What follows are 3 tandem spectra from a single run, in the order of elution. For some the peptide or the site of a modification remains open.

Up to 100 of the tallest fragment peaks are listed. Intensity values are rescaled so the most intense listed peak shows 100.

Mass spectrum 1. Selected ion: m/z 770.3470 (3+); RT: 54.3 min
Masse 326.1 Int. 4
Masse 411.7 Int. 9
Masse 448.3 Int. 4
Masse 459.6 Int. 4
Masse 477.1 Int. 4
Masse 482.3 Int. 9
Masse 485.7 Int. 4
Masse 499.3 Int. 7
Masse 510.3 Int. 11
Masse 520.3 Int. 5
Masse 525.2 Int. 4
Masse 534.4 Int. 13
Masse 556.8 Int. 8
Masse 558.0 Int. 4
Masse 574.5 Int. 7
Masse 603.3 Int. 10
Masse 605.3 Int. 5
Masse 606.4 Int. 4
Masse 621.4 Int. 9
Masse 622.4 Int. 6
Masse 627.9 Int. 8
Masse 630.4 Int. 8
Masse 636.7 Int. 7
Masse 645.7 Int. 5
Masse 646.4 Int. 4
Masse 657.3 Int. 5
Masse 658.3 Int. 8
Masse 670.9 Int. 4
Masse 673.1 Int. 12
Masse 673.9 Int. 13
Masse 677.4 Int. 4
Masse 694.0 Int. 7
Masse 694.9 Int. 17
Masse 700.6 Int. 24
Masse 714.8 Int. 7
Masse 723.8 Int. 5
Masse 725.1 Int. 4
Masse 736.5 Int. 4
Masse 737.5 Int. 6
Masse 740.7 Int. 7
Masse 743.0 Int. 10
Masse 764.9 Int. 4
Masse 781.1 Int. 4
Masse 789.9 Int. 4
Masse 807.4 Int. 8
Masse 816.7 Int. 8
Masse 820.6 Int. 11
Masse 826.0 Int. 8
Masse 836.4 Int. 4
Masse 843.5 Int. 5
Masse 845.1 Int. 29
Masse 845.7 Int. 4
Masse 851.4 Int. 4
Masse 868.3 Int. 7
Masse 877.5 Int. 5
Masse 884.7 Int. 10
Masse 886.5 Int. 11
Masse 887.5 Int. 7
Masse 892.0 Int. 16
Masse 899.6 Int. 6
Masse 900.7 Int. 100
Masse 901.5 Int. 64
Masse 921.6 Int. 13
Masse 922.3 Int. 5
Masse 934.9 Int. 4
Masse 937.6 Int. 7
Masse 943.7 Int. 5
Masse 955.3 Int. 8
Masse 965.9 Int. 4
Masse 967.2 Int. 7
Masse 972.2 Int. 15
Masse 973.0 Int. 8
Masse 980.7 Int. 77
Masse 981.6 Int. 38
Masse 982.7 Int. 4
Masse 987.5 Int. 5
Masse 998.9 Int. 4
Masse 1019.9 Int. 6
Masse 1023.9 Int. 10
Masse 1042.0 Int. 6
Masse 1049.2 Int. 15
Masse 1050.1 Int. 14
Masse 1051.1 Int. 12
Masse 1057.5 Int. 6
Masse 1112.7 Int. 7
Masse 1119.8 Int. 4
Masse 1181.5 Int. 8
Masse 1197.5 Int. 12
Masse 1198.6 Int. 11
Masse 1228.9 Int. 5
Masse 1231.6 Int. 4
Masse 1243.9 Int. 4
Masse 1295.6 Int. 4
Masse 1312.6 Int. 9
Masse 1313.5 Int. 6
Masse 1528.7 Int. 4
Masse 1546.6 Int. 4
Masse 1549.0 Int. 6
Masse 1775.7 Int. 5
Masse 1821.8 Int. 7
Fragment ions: b4 (510.3), b9++ (556.8), y4-H2O (603.3), y4 (621.4), b10++ (630.4), b11++ (694.9), b12-H2O++ (743.0), y6 (807.4), b14++ (845.1), y14++ (900.7), y7 (921.6), y15++ (980.7), y16++ (1049.2), b9 (1112.7), y9 (1197.5), y10 (1312.6), y10 13C (1313.5), y12 (1546.6)
Peptide call: (+27.99)-AIHC(+57.02)PRPHDFENGEYWPR (confidence 0.75)

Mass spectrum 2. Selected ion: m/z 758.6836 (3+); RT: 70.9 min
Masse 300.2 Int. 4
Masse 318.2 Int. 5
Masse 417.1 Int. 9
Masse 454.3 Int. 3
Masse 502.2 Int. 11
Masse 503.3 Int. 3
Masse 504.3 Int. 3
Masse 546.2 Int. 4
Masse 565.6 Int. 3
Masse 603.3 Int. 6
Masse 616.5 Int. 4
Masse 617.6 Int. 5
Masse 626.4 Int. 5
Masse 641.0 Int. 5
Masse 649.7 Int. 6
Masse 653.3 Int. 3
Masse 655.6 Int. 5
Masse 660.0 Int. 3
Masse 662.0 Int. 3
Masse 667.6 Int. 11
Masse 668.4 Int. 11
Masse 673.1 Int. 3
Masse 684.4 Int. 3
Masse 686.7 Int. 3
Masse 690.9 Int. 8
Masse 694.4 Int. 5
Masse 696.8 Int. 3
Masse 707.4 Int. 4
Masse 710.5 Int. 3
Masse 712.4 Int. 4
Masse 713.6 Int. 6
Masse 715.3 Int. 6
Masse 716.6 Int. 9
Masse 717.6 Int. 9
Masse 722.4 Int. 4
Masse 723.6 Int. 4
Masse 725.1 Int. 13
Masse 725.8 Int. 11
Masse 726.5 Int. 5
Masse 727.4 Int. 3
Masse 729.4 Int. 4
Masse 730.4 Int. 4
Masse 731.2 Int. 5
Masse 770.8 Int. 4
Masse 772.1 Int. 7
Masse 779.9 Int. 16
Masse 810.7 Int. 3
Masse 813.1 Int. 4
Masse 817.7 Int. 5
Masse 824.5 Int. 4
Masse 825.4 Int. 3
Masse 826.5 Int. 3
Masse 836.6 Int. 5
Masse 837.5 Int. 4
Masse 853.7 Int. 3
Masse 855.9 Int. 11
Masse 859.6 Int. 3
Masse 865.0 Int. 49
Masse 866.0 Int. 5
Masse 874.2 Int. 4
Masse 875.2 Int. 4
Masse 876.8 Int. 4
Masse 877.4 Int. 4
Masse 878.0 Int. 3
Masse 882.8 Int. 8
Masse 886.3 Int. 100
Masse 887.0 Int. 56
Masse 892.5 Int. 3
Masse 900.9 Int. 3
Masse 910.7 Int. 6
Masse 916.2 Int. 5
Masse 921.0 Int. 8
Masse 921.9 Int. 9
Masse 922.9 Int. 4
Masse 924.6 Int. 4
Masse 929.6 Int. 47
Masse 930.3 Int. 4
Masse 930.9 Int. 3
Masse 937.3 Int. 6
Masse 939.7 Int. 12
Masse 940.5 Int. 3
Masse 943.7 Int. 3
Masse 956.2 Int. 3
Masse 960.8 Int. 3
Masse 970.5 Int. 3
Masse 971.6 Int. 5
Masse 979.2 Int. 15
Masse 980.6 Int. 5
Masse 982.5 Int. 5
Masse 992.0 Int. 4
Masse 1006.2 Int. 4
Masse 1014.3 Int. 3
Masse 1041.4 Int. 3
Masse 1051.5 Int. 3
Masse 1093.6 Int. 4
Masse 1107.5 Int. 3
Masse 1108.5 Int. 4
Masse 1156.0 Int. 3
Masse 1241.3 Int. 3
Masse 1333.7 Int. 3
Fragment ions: b3 (318.2), b4 (417.1), b5 (546.2), b6 (603.3), b7 (716.6), y14++ (779.9), y16-H2O++ (855.9), y16++ (865.0), b17++ (921.9), y17++ (929.6), y18++ (979.2)
Peptide call: (+27.99)-MSAVEGIC(+57.02)TSESPVIDHQGTK (confidence 0.35)

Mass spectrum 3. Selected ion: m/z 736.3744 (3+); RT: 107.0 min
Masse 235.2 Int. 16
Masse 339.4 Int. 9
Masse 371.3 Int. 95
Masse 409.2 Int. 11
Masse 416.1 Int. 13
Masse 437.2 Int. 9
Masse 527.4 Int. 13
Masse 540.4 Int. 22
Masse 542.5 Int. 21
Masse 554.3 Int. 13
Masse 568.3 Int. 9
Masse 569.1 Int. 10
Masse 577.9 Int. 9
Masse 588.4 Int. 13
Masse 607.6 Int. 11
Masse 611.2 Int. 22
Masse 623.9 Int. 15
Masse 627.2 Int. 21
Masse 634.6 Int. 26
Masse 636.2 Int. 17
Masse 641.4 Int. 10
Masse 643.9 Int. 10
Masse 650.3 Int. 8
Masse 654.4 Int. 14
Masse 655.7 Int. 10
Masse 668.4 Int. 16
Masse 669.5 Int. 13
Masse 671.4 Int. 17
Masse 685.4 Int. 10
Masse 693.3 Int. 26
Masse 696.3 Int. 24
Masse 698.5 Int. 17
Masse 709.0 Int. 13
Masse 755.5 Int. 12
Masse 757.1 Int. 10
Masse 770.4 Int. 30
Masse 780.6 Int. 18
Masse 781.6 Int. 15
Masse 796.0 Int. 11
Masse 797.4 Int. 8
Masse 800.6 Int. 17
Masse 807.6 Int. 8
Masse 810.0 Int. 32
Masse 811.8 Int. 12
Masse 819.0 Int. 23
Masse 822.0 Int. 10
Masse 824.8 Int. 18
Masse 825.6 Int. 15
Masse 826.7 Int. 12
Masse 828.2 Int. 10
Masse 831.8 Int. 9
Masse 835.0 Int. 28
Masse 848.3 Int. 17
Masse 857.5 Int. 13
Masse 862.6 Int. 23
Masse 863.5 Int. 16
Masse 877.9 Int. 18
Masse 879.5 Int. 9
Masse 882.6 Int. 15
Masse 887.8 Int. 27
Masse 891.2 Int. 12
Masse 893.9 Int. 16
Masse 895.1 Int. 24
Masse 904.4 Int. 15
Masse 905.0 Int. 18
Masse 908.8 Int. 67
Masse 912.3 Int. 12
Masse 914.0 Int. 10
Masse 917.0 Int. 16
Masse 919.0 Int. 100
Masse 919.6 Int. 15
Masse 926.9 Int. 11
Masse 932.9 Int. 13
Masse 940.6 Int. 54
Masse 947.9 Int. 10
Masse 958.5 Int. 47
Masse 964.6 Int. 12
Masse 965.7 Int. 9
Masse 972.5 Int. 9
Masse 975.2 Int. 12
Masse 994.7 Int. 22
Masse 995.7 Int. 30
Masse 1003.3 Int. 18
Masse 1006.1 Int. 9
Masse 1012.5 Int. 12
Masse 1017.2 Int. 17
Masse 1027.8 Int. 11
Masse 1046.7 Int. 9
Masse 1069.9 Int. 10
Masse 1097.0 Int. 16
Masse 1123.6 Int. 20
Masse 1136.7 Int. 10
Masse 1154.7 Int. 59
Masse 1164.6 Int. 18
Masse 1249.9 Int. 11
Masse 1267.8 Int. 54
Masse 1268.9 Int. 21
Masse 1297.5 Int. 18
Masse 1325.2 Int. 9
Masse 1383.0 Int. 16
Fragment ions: y3 (371.3), y9++ (527.4), b5 (540.4), b10++ (577.9), b11++ (634.6), y11++ (641.4), b6 (668.4), y13++ (770.4), b7 (797.4), y7 (825.6), b15++ (862.6), y15++ (891.2), b16++ (919.0), y8 (940.6), b17-H2O++ (958.5), b18++ (1017.2), b10 (1154.7), b11 (1267.8), b11 13C (1268.9)
Peptide call: ALEILQEEDLIDED(-18.01)DIPVR (confidence 0.40) or ALEILQEEDLIDEDD(-18.01)IPVR (confidence 0.40)

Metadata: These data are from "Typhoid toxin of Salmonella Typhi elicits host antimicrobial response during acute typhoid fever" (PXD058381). Species of origin: Homo sapiens. Sample details: material: blood plasma, immunodepleted of 14 abundant proteins. Proteins were cut into peptides with trypsin. The fragmentation method was CID, and the measurements were made on LTQ Orbitrap Elite. Fragments were measured at unit resolution, so match them within 0.5 m/z.